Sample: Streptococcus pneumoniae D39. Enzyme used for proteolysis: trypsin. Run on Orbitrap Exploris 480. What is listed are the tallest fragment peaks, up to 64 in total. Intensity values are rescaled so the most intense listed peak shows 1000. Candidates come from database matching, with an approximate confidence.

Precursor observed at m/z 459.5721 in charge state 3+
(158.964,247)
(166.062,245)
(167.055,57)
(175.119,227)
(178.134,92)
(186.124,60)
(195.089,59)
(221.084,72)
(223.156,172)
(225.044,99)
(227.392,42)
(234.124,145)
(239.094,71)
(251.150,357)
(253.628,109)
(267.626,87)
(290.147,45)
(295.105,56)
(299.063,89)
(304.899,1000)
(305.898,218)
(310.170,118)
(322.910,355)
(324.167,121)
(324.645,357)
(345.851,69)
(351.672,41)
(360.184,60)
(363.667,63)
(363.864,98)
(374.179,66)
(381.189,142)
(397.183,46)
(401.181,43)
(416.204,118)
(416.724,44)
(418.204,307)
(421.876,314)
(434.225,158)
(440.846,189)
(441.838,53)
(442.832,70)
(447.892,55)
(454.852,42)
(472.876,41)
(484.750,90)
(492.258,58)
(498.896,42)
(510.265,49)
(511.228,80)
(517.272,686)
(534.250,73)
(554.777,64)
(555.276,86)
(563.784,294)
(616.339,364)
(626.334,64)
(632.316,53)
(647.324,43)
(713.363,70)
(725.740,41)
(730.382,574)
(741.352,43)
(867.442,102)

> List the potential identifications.
LHGTTHNVVQDR, 0.99

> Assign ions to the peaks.
175.12 y_1, 195.09 int HG, 223.16 a_2, 251.15 b_2, 290.15 y_2, 324.17 b_6^2, 381.19 b_7^2, 397.18 int HGTT, 401.18 y_3-NH3, 418.20 y_3, 421.88 y_11^3, 434.23 y_7^2, 484.75 y_8^2, 492.26 b_5-H2O, 510.27 b_5, 517.27 y_4, 554.78 y_10-H2O^2, 555.28 y_10-NH3^2, 563.78 y_10^2, 616.34 y_5, 632.32 y_11^2, 647.32 b_6, 713.36 y_6-NH3, 730.38 y_6, 867.44 y_7